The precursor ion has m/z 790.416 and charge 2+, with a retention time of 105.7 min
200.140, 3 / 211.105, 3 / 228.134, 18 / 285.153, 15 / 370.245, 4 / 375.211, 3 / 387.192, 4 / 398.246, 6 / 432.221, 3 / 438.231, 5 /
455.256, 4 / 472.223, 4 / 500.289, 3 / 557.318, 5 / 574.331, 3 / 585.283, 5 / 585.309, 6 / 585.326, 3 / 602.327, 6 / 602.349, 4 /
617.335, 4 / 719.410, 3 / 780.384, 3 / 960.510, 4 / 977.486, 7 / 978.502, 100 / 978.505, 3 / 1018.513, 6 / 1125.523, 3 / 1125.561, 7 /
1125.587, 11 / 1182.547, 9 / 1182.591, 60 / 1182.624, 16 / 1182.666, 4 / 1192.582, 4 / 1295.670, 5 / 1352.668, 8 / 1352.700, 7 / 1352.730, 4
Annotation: 617.335: y5 | 780.384: y6 +Y | 978.502: y8 +PT | 1125.561: y9 +F | 1182.591: y10 +G | 1295.670: y11 +I | 1352.700: y12 +G | 228.134: b2 +NL | 285.153: b3 +G | 398.246: b4 +I | 455.256: b5 +G | 602.327: b6 +F | 432.221: y7-18(2+) | 211.105: b2-17 | 438.231: b5-17 | 585.309: b6-17 | 200.140: a2 | 370.245: a4 | 574.331: a6
Suggested sequence: NLGIGFPTYTNLNR (almost certain)
Theoretical neutral mass: 1578.8154 Da; Cleavages seen: 7 of 13; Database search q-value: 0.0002; Measured neutral mass: 1578.817 Da; Order taken from the database: N1-L2, P7-T8, T10-R14

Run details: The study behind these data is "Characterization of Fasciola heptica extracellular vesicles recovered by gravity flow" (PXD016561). Biological source: Fasciola hepatica. The study characterises the protein cargo of extracellular vesicles released in vitro by adult Fasciola hepatica and isolated by a gravity flow dialysis method, comparing it with vesicles from differential centrifugation, and tests their immunomodulatory effects on murine dendritic cells. The deposited data are a shotgun proteomics identification of the gravity-flow vesicles. The sample: material: extracellular vesicles from excretory-secretory products; time: adult stage, 5 h culture; extract: gravity flow dialysis isolation. Digested with trypsin.